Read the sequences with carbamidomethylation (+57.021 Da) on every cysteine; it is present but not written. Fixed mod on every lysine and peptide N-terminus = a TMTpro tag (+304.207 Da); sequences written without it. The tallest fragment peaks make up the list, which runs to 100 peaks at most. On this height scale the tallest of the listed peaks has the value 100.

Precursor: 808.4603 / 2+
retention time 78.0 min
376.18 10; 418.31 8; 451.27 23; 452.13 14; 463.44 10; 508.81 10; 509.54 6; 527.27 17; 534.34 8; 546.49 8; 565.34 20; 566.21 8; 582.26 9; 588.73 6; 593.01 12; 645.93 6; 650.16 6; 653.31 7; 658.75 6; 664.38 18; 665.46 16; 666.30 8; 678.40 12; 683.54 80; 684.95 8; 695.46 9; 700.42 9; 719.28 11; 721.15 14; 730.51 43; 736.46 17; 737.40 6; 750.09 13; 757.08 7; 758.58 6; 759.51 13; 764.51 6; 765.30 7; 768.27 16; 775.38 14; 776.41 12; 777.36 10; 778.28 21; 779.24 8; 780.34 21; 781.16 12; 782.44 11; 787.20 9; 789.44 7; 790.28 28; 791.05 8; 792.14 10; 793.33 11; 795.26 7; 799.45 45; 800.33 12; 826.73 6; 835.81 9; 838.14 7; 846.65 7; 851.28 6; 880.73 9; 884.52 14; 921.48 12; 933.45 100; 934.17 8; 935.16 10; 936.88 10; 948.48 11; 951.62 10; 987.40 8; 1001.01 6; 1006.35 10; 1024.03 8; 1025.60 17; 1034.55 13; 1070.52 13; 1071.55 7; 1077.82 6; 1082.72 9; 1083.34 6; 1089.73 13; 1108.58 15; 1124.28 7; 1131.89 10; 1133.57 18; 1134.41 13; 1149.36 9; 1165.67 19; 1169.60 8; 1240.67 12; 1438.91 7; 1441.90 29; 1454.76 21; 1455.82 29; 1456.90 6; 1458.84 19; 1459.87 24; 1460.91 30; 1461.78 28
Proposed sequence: SAAMAANLMK
Chance of being right: 90%
Could also be: none close
Modifications: only the fixed ones; Molecular formula: C57[13C]14H124N14[15N]4O19S2; Source protein: 15-hydroxyprostaglandin dehydrogenase [NAD(+)] (Hpgd, Q8VCC1); Measured neutral mass: 1614.906 Da; Stretches of unproven order: S1-A2, A6-N7
Fragment matches:
799.45	precursor-H2O++
451.27	y_1+
565.34	y_2-NH3+
1165.67	b_9+
736.46	b_5+
1034.55	b_8+
921.48	b_7+
678.40	y_3-NH3+
463.44	b_2+
951.62	y_6+
880.73	y_5+
695.46	y_3+
1082.72	y_7+
582.26	y_2+
566.21	y_2-NH3+ isotope
534.34	b_3+
789.44	b_6-H2O+
737.40	b_5+ isotope

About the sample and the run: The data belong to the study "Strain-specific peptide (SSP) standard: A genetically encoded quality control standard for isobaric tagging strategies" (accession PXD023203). Organism of origin: Mus musculus. Sample details: material: liver; mixed channels: liver from 8 mouse strains (129S1/SvImJ, A/J, C57BL/6J, CAST/EiJ, NOD/ShiLtJ, NZO/HlLtJ, PWK/PhJ, WSB/EiJ). For digestion, trypsin was used. Fragmentation was carried out by CID, with Orbitrap Eclipse as the instrument. The fragment scans are low resolution (about ±0.5 m/z).